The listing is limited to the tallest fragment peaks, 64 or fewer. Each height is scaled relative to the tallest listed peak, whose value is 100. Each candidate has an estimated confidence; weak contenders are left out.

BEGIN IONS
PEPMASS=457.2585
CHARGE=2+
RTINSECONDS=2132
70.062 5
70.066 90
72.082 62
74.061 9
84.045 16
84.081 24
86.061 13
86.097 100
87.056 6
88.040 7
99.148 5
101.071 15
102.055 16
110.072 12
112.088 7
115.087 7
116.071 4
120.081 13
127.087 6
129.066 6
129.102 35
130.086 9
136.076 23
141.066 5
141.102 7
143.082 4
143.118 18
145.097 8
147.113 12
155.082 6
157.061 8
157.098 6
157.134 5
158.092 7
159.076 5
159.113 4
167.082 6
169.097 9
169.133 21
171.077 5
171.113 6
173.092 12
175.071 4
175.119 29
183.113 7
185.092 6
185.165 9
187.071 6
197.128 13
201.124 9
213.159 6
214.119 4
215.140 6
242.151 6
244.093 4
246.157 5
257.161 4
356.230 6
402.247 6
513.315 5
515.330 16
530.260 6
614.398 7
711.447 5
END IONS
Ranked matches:
#1 SDPVLVQR 0.80
Precursor neutral mass: 912.502 Da
Fragment assignments:
70.066	immonium P
72.082	immonium V
84.045	immonium Q-17
86.097	immonium L/I
88.040	immonium D
101.071	immonium Q
112.088	immonium R-17
158.092	y1-17
169.133	PV-28 internal
175.071	a2
175.119	y1
185.165	VL-28 internal
197.128	PV internal
213.159	VL internal
356.230	y6^2
402.247	y3
515.330	y4
614.398	y5
711.447	y6

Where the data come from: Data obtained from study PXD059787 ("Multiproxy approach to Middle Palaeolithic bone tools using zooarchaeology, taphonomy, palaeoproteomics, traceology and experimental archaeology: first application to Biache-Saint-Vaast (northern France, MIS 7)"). Proteins were digested with trypsin. Dissociation method: HCD.